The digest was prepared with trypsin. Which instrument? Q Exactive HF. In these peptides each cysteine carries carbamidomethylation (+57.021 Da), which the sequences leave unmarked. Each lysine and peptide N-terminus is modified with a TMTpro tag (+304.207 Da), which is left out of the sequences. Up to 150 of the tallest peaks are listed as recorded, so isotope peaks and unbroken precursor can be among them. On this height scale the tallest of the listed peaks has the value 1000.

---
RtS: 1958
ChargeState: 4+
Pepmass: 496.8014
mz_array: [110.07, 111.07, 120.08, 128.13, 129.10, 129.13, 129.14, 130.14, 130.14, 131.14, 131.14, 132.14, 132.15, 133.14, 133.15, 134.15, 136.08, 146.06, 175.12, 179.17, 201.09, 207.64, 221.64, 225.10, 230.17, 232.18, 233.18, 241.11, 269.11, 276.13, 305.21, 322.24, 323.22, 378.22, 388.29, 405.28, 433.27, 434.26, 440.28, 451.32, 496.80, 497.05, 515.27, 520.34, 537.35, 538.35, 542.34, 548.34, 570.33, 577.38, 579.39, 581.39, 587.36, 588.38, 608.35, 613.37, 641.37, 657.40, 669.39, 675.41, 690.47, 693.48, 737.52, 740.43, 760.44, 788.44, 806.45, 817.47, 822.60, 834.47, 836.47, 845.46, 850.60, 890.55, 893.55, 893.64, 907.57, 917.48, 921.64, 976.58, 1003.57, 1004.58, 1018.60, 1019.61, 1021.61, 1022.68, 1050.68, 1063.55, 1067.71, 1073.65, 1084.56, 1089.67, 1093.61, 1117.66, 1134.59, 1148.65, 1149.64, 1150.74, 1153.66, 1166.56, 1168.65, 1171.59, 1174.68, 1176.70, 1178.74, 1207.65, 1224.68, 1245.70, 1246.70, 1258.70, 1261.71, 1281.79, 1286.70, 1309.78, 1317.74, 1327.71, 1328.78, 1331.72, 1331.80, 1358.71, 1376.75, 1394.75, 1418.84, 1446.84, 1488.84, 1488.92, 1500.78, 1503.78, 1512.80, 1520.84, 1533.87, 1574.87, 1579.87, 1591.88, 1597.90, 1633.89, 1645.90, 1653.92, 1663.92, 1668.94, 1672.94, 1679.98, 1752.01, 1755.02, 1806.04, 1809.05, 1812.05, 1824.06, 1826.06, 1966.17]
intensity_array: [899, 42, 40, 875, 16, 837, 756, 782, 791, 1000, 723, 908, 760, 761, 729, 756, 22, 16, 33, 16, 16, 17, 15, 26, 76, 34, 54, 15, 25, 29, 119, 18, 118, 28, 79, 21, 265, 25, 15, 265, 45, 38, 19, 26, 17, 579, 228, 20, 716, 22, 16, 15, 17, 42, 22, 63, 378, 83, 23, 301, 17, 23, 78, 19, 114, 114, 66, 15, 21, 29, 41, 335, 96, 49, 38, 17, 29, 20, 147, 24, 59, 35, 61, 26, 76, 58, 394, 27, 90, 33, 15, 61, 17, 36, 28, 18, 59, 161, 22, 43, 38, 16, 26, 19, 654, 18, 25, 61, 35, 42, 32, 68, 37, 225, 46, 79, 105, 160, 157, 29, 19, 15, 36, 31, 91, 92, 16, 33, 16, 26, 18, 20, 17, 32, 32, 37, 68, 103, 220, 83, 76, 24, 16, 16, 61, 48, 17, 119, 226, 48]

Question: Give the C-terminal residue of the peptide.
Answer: K (lysine).

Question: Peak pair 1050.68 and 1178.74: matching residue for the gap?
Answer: It works out to 128.06, which fits glutamine (Q) (residue mass 128.06).

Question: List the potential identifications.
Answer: KIAEQMHSK (99%)

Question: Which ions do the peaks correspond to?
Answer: y1 = 451.32, y2 = 538.35, y3 = 675.41, y4 = 806.45, y6 = 1063.55, y7 = 1134.59, b1 = 737.52, b2 = 850.60, b3 = 921.64, b4 = 1050.68, b5 = 1178.74, b6 = 1309.78, b7 = 1446.84, b8 = 1533.87, y2-H2O = 520.34, y3-H2O = 657.40, y4-H2O = 788.44, y5-NH3 = 917.48, a2 = 822.60, a3 = 893.64, a4 = 1022.68, a5 = 1150.74, a6 = 1281.79, a7 = 1418.84, parent++++ = 496.80, H immonium = 110.07, tag ion = 305.21, reporter = 128.13, reporter = 129.13, reporter = 129.14, reporter = 130.14, reporter = 130.14, reporter = 131.14, reporter = 131.14, reporter = 132.14, reporter = 132.15, reporter = 133.14, reporter = 133.15, reporter = 134.15, H immonium iso1 = 111.07, parent++++ iso1 = 497.05

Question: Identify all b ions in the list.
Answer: b1, b2, b3, b4, b5, b6, b7 and b8.

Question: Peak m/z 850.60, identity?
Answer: Identity of m/z 850.60: b2 - the first 2 residues (KI), charge 1+.

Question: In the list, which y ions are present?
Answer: y1, y2, y3, y4, y6 and y7.

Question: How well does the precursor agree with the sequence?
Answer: We calculate m/z 496.8012, so the error is +0.4 ppm.